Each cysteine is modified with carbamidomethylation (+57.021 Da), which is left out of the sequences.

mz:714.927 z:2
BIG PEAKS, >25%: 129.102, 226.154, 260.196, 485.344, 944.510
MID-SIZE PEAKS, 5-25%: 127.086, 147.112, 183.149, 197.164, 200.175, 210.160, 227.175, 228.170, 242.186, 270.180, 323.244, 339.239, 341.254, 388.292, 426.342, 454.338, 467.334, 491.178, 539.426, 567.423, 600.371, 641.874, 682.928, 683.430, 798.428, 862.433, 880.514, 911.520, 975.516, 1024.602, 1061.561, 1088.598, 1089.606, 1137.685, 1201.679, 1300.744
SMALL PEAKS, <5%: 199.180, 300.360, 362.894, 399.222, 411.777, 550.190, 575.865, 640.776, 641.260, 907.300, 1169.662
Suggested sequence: KVLLLM[Oxidation]DDPKLK
Assignment confidence: secure
Other possibilities: -
Molecular formula: C65H117N15O18S; Explained intensity: 86%; Cleavages seen: 10 of 11; Source protein: Hypothetical lipoprotein (Fjoh_5055, A5F9R8); Observed mass: 1427.839 Da
Peak annotations: 485.344: y4; 129.102: y1-H2O; 944.510: b8; 226.154: internal PK; 260.196: y2; 975.516: y8; 1201.679: y10; 1137.685: y10-CH4SO; 880.514: b8-CH4SO; 339.239: internal PKL; 567.423: b5; 1089.606: y9 isotope; 147.112: y1; 911.520: y8-CH4SO; 1024.602: y9-CH4SO; 862.433: y7; 1088.598: y9; 683.430: prec-CH4SO^2 isotope; 454.338: b4; 341.254: b3; 600.371: y5; 210.160: b2-H2O; 1300.744: y11; 539.426: a5; 426.342: a4; 682.928: prec-CH4SO^2; 227.175: internal LL; 242.186: y2-H2O; 323.244: b3-H2O; 641.874: b11^2; 467.334: y4-H2O; 228.170: b2; 388.292: y3; 200.175: a2; 491.178: internal LM[Oxidation]DD; 1169.662: b10; 199.180: internal LL-CO

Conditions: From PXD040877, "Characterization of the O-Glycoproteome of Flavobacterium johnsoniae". The specimen is from Flavobacterium johnsoniae UW101. Sample conditions: strain: UW101; extract: SDS-PAGE gel bands, trypsin digest. Peptides were produced with trypsin as the protease. MS instrument: Orbitrap Fusion Lumos.